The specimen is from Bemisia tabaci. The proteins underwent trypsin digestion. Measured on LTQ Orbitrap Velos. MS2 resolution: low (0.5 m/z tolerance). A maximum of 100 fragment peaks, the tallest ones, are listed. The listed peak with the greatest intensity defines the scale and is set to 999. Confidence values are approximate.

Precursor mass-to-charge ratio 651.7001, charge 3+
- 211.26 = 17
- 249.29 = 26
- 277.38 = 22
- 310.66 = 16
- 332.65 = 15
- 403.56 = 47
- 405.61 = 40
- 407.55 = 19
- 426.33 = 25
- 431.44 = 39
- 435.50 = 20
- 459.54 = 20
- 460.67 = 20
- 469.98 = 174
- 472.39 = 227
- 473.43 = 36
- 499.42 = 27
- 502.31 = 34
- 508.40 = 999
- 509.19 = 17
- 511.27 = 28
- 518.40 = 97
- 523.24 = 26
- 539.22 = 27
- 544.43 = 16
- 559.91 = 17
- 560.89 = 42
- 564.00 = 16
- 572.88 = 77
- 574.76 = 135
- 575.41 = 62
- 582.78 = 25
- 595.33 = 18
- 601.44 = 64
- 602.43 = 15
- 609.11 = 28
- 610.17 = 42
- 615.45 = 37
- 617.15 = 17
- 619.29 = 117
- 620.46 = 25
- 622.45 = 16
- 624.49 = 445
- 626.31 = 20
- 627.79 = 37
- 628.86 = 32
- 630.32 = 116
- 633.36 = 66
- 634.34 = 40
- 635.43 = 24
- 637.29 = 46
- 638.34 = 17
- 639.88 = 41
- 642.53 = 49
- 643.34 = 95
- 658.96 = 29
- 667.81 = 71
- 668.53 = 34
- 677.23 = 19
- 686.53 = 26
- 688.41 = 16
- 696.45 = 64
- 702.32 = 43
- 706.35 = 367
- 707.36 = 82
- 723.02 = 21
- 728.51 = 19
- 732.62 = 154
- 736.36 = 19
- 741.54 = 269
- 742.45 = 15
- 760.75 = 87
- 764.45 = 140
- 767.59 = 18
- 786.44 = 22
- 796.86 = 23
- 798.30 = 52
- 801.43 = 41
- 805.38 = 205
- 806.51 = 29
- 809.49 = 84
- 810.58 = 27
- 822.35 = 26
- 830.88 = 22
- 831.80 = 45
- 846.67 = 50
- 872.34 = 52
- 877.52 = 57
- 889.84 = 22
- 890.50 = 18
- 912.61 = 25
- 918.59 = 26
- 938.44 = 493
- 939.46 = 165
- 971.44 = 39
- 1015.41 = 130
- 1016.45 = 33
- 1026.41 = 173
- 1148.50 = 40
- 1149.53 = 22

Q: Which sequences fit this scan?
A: RPLSELLEPLVSM(ox)PISR (almost certain)

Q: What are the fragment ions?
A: b8^2 = 469.98; y4 = 472.39; y4+i = 473.43; y9^2 = 508.40; b9^2 = 518.40; y10^2 = 572.88; b10^2 = 574.76; y5 = 619.29; y5+i = 620.46; b11^2 = 624.49; b6 = 696.45; y6 = 706.35; y6+i = 707.36; b13-18^2 = 732.62; b13^2 or y13-18^2 = 741.54; y7 = 805.38; y7+i = 806.51; b7 = 809.49; b7+i = 810.58; y8 = 918.59; b8 = 938.44; b8+i = 939.46; y9 = 1015.41; y9+i = 1016.45